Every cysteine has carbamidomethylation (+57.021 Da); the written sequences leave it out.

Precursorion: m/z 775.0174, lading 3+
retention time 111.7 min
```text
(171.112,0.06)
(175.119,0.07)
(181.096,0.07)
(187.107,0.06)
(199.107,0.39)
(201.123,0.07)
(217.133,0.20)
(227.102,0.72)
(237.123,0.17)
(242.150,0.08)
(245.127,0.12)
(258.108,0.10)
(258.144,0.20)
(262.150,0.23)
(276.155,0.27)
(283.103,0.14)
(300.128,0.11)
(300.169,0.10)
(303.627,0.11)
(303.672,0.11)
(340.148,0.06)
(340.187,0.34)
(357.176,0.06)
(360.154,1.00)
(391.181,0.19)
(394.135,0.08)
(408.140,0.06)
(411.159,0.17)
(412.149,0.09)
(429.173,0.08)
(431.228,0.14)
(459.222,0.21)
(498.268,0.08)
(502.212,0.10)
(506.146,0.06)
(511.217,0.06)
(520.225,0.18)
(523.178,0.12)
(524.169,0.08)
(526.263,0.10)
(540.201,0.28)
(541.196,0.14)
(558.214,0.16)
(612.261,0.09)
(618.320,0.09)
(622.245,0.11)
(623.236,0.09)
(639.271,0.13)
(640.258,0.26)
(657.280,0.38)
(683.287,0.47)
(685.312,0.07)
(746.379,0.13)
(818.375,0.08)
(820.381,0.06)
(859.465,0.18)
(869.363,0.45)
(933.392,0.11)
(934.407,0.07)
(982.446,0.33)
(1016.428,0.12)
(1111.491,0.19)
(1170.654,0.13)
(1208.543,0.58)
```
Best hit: EGNQEVPFDVPELWYEDEK
Match probability: 99%
Explained intensity: 74%
Bond coverage: 12 of 18
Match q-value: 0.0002
Source protein: Leucine-rich PPR motif-containing protein, mitochondrial (LRPPRC, P42704)
Location: 1002-1020
Explained peaks:
internal PE-CO 199.107
internal PF-CO 217.133
internal PE 227.102
internal PF 245.127
internal QE 258.108
y2-H2O 258.144
y2 276.155
b3-H2O 283.103
internal GNQ 300.128
internal LW 300.169
internal PEL 340.187
internal QEV 357.176
internal PFD 360.154
y3 391.181
internal YED 408.140
b4-H2O 411.159
b4-NH3 412.149
b4 429.173
internal VPFD 459.222
y4-H2O 502.212
y4 520.225
internal PELW 526.263
b5-H2O 540.201
b5 558.214
b6-H2O 639.271
b6-NH3 640.258
b6 657.280
y5 683.287
internal PFDVPE 685.312
internal PELWYE 818.375
y6 869.363
y7 982.446
b9 1016.428
y8 1111.491
y9 1208.543

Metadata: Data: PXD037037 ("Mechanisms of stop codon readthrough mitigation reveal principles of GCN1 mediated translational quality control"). Species listed for the study: Caenorhabditis elegans and Homo sapiens. Proteins were subjected to digestion with trypsin. MS2 spectra: HCD, acquired on Q Exactive HF.